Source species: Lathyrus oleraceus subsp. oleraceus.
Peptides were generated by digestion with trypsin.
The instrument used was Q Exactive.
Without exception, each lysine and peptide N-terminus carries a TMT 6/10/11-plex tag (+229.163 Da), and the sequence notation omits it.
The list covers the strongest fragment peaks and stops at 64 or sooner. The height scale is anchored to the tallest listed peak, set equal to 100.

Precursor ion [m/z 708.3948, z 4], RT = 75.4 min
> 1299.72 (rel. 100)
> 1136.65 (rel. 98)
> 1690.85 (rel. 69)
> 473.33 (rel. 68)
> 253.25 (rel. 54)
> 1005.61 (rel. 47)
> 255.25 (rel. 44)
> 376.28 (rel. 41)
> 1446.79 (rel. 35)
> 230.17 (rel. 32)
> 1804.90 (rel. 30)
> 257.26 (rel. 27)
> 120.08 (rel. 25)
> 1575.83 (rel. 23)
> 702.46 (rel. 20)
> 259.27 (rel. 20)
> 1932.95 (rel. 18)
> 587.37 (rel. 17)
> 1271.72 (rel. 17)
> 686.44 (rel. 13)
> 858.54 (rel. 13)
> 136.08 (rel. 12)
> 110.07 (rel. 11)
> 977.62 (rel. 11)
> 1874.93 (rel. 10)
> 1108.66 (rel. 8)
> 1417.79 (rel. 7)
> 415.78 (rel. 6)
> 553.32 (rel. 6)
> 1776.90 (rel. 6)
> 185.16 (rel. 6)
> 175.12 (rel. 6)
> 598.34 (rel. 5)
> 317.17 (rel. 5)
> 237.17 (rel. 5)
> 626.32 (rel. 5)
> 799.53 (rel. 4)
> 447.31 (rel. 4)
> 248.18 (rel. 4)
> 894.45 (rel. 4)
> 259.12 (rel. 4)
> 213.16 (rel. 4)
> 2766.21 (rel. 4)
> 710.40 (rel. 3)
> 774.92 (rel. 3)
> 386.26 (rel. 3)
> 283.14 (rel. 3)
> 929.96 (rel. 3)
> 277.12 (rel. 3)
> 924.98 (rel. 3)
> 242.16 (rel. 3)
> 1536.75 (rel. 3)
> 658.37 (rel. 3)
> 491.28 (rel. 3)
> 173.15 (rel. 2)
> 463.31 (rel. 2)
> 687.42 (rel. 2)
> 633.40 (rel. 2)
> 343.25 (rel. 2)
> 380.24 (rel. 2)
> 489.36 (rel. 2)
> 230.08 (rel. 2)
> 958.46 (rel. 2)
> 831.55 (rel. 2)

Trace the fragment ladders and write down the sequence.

The precursor appears at m/z 708.3948 with charge 4+; its neutral mass is 2829.550 Da.

y ladder as read from the C-terminus, with water plus a proton (19.018) as the base:
y1 376.28: +357.26 = K(+229.16)
y2 473.33: +97.05 = P
y3 587.37: +114.04 = N
y4 686.44: +99.07 = V
y5 799.53: +113.09 = L/I
From the final y ion to the whole peptide (MH+): 2031.03 = a gap, left open

b series, read from the N-terminus, beginning at a proton (1.007):
b2 702.46: +701.45 = a gap that could be D + K(+229.16), after taking off the terminal +229.16
b4 858.54: +156.08 = a gap that could be G + V
b5 1005.61: +147.07 = F
b6 1136.65: +131.04 = M
b7 1299.72: +163.07 = Y
b8 1446.79: +147.07 = F
b9 1575.83: +129.04 = E
b10 1690.85: +115.02 = D
b11 1804.90: +114.05 = N
b ion 1932.95: +128.05 = a gap that could be Q, or A + G

From b 1932.95, y 799.53 and the neutral mass: 99.08 = V

Reading, N- to C-terminus: {701.45}{156.08}FMYFEDN{128.05}VLVNPK (unresolved stretches are given as masses). L is written for L/I.

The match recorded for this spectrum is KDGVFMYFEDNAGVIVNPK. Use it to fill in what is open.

- [TMT6plex]-K[TMT6plex]D: calculated 701.448, observed 701.45
- GV: calculated 156.090, observed 156.08
- AG: calculated 128.059, observed 128.05
Calculated mass 2829.534 Da; observed 2829.550 Da.

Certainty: 99%
Marked peaks:
b7: 1299.72
b6: 1136.65
b10: 1690.85
y2: 473.33
b5: 1005.61
y1: 376.28
b8: 1446.79
whole tag: 230.17
b11: 1804.90
immonium F: 120.08
b9: 1575.83
b2: 702.46
b13: 1932.95
y3: 587.37
a7: 1271.72
y4: 686.44
b4: 858.54
immonium Y: 136.08
a5: 977.62
a6: 1108.66
a11: 1776.90
int(VI-CO): 185.16
y2²⁺: 237.17
y5: 799.53
b11-NH3²⁺: 894.45
int(VI): 213.16
b12-NH3²⁺: 929.96
int(FE): 277.12
b3²⁺: 380.24
int(DN): 230.08
b13-NH3²⁺: 958.46